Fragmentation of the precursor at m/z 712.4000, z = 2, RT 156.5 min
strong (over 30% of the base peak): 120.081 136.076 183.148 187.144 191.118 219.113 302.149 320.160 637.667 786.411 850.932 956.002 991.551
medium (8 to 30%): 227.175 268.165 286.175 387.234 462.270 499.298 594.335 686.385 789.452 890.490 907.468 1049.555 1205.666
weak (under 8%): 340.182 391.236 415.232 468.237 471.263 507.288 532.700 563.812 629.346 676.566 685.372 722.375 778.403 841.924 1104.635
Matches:
1. FATITTDVLALMK, confident
Modifications: none
Calculated mass: 1422.7792 Da
Intensity explained: 49%
Bonds covered: 7 of 12
Neutral mass: 1422.785 Da
Fragment ions:
120.08: immonium F
191.12: a(2)
219.11: b(2)
268.17: internal ATI-H2O
286.18: internal ATI
302.15: b(3)-H2O
320.16: b(3)
391.24: y(3)
415.23: b(4)-H2O
462.27: y(4)
594.34: y(11)-H2O++
789.45: y(7)
890.49: y(8)
991.55: y(9)
1104.64: y(10)
1205.67: y(11)

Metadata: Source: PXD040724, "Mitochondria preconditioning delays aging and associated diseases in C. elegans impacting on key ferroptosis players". The sample comes from Caenorhabditis elegans. Conditions of this sample: material: whole worms; extract: tryptic digest of worm lysate. The digest was prepared with trypsin. Spectra from Q Exactive.